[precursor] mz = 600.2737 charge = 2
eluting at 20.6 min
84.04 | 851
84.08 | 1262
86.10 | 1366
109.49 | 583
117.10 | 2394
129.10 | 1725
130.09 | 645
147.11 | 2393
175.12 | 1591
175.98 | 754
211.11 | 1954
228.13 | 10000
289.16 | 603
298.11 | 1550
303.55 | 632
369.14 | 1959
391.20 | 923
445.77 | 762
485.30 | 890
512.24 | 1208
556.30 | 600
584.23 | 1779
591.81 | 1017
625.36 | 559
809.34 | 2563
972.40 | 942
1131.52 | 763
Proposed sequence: VQYPQSQAC[Trioxidation]K
Conf.: fairly confident
Precursor mass error: +3.3 ppm; Cleavages seen: 6 of 9; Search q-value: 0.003; Protein's organism: Bos taurus
Marked peaks: 84.04: immonium Q-NH3, 84.08: immonium K-NH3, 129.10: y1-H2O+, 130.09: y1-NH3+, 147.11: y1+, 211.11: b2-NH3+, 228.13: b2+, 298.11: y2+, 369.14: y3+, 391.20: b3+, 512.24: PQSQA internal, 584.23: y5+, 809.34: y7+, 972.40: y8+

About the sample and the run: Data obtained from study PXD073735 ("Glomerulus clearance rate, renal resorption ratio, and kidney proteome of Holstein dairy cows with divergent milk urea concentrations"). The sample was sourced from Bos taurus. The sample: strain: German Holstein; material: kidney cortex and medulla; medium: total mixed ration, 15% crude protein. The peptides come from proteins digested with trypsin. Acquired on Q Exactive HF.